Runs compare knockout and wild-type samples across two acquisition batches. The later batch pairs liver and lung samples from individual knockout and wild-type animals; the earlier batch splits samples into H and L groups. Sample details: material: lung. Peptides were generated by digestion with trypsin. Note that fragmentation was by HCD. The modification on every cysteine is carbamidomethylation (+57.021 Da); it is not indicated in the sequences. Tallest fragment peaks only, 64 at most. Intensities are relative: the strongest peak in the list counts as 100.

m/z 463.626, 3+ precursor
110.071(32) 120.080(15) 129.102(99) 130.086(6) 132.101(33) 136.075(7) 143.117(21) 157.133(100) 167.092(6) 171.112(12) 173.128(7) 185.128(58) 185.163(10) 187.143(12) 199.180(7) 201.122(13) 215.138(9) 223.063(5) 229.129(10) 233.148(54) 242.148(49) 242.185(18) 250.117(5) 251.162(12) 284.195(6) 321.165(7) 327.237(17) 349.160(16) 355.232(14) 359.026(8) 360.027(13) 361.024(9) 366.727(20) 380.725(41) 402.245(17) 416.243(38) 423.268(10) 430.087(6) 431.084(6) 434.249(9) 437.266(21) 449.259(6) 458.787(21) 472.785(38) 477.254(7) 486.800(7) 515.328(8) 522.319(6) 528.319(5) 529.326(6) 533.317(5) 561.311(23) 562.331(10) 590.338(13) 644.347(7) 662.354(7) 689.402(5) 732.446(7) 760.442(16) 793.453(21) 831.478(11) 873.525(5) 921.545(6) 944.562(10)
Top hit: LAGLLKPGGHLVTL 99%
Calculated mass: 1387.8551 Da | Bond coverage: 9 of 13 | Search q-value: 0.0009 | Neutral mass: 1387.856 Da | Peptide ends: one end was not made by the enzyme | Residues the ladder does not order: L1-A2, P7-H10
Ion assignments:
110.071(32)[imm H] 120.080(15)[none] 129.102(99)[none] 130.086(6)[none] 132.101(33)[y1] 136.075(7)[none] 143.117(21)[none] 157.133(100)[a2] 167.092(6)[none] 171.112(12)[none] 173.128(7)[none] 185.128(58)[b2] 185.163(10)[none] 187.143(12)[none] 199.180(7)[none] 201.122(13)[none] 215.138(9)[y2-H2O] 223.063(5)[none] 229.129(10)[none] 233.148(54)[y2] 242.148(49)[b3] 242.185(18)[none] 250.117(5)[none] 251.162(12)[none] 284.195(6)[internal GLL] 321.165(7)[none] 327.237(17)[a4] 349.160(16)[internal PGGH] 355.232(14)[b4] 359.026(8)[none] 360.027(13)[none] 361.024(9)[none] 366.727(20)[none] 380.725(41)[none] 402.245(17)[none] 416.243(38)[none] 423.268(10)[none] 430.087(6)[none] 431.084(6)[none] 434.249(9)[none] 437.266(21)[none] 449.259(6)[none] 458.787(21)[none] 472.785(38)[b10++] 477.254(7)[none] 486.800(7)[none] 515.328(8)[none] 522.319(6)[none] 528.319(5)[none] 529.326(6)[b11++] 533.317(5)[none] 561.311(23)[internal PGGHLV] 562.331(10)[none] 590.338(13)[none] 644.347(7)[none] 662.354(7)[none] 689.402(5)[none] 732.446(7)[none] 760.442(16)[none] 793.453(21)[y8] 831.478(11)[none] 873.525(5)[none] 921.545(6)[y9] 944.562(10)[b10]